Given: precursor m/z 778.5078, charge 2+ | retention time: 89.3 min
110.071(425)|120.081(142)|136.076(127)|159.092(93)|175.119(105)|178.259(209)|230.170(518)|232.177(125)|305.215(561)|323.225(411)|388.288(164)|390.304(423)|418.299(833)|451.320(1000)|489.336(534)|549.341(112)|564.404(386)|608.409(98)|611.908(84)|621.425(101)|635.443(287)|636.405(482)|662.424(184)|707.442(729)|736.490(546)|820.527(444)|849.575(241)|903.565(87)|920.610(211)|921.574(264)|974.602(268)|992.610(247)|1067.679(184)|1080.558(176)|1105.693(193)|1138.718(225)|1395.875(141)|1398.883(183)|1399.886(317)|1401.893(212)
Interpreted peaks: 120.081 is immonium F | 305.215 is whole tag | 390.304 is a1+ | 418.299 is b1+ | 451.320 is y1+ | 489.336 is b2+ | 564.404 is y2+ | 608.409 is a3+ | 635.443 is y3+ | 636.405 is b3+ | 707.442 is b4+ | 736.490 is y4+ | 820.527 is b5+ | 849.575 is y5+ | 903.565 is b6-H2O+ | 920.610 is y6+ | 921.574 is b6+ | 974.602 is b7-H2O+ | 992.610 is b7+ | 1067.679 is y7+ | 1105.693 is b8+ | 1138.718 is y8+
Top candidate: (tmtpro)-IAFAITAIK(tmtpro)
Confidence: 99%
Other contenders: nothing close
Theoretical neutral mass: 1554.9994 Da
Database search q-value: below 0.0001
Observed mass: 1555.001 Da
Residues whose order the peaks leave open: none

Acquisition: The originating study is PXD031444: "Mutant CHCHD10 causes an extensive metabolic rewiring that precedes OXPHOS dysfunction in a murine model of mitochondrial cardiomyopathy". The sample was taken from Mus musculus. Heart tissue was minced, homogenized and lysed in 9 M urea, 50 mM Tris pH 8 with phosphatase and protease inhibitors. LC-MS/MS was run on an Orbitrap Fusion Lumos. Sample conditions: material: heart. The digest was prepared with trypsin. Mass spectrometer: Orbitrap Fusion Lumos. Fragmentation method: HCD.